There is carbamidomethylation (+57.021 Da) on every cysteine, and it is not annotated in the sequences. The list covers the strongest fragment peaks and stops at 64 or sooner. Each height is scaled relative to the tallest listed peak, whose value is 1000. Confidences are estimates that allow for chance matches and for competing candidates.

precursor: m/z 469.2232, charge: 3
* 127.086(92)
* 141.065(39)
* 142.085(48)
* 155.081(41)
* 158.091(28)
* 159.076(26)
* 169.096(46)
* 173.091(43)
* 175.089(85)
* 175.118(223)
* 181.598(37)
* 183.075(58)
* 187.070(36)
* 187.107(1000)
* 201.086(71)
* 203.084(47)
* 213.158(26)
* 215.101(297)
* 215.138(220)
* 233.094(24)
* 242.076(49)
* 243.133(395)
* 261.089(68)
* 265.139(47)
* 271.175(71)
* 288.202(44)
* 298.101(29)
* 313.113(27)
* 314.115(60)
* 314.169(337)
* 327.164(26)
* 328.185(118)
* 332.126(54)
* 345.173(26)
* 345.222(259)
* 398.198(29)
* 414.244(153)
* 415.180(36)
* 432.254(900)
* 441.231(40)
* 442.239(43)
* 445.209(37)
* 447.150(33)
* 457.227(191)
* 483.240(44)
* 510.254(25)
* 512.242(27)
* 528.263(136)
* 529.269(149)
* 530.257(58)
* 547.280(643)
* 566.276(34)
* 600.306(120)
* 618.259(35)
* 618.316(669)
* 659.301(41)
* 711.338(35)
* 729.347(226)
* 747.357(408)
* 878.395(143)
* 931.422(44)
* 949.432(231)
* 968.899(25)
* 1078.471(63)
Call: DVLEAMQ[+0.9840]ADSGIR (secure, 99%)
Explained intensity: 91%; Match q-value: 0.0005; Observed mass: 1404.648 Da; Residues whose order the peaks leave open: D1-V2
Marked peaks:
  175.12 y(1)
  288.20 y(2)
  345.22 y(3)
  432.25 y(4)
  547.28 y(5)
  618.32 y(6)
  747.36 y(7)
  878.40 y(8)
  949.43 y(9)
  1078.47 y(10)
  215.10 b(2)
  328.19 b(3)
  457.23 b(4)
  528.26 b(5)
  659.30 b(6)
  158.09 y(1)-17
  271.18 y(2)-17
  414.24 y(4)-18
  529.27 y(5)-18
  530.26 y(5)-17
  265.14 y(5)-18(2+)
  600.31 y(6)-18
  729.35 y(7)-18
  931.42 y(9)-18
  510.25 b(5)-18
  187.11 a(2)
  159.08 int AD-28
  173.09 int EA-28
  175.09 int AM-28
  183.08 int EA-18
  187.07 int AD
  201.09 int EA
  203.08 int AM
  213.16 int VL
  215.14 int LE-28
  233.09 int MQ[+0.9840]-28
  243.13 int LE
  261.09 int MQ[+0.9840]
  314.12 int EAM-18
  314.17 int LEA
  332.13 int EAM
  445.21 int LEAM
  447.15 int MQ[+0.9840]AD

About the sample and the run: Proteins were proteolysed with trypsin. Spectra were acquired by HCD fragmentation; the instrument was Orbitrap Fusion Lumos.